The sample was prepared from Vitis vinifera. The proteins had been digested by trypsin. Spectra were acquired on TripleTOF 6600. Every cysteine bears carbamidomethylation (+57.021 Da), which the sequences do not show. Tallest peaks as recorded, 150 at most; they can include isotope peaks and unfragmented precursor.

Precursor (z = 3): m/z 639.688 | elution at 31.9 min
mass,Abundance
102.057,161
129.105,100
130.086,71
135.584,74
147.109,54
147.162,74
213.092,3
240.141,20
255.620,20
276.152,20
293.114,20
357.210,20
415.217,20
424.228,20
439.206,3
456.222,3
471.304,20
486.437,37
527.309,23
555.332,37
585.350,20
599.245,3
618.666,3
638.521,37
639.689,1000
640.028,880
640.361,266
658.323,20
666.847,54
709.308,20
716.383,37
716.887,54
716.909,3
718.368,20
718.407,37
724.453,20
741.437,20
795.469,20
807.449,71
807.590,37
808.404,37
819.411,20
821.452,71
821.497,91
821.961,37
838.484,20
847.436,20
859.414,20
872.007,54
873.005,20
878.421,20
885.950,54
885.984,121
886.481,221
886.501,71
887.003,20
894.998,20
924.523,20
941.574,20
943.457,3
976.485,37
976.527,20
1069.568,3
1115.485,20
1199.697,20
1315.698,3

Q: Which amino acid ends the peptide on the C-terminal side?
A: Lysine, symbol K.

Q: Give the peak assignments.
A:
| m/z | ion |
|---|---|
| 147.109 | y1 |
| 276.152 | y2 |
| 585.350 | y5 |
| 741.437 | y6 |
| 941.574 | y8 |
| 471.304 | y8 2+ |
| 1199.697 | y10 |
| 555.332 | b5 |
| 718.407 | b6 |
| 847.436 | b7 |
| 424.228 | b7 2+ |
| 976.485 | b8 |
| 666.847 | b11 2+ |
| 716.383 | b12 2+ |
| 821.452 | b14 2+ |
| 885.984 | b15 2+ |
| 129.105 | y1-H2O |
| 130.086 | y1-NH3 |
| 724.453 | y6-NH3 |
| 924.523 | y8-NH3 |
| 527.309 | y9-NH3 2+ |
| 415.217 | b7-H2O 2+ |
| 1315.698 | b11-NH3 |
| 658.323 | b11-NH3 2+ |
| 639.689 | parent 3+ |
| 102.057 | imm E |
| 640.028 | parent 3+ iso1 |
| 640.361 | parent 3+ iso2 |
| 716.887 | b12 2+ iso1 |
| 821.961 | b14 2+ iso1 |
| 886.481 | b15 2+ iso1 |

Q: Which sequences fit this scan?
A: IREGVYEETVRVPLEK
Match probability: 99%

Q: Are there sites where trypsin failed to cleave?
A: Count: 2. Location: after R2 and R11.

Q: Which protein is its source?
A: pectinesterase (PME51_2, A0A438HLM6), residues 365 to 380 (other genes whose proteins hold it: 5).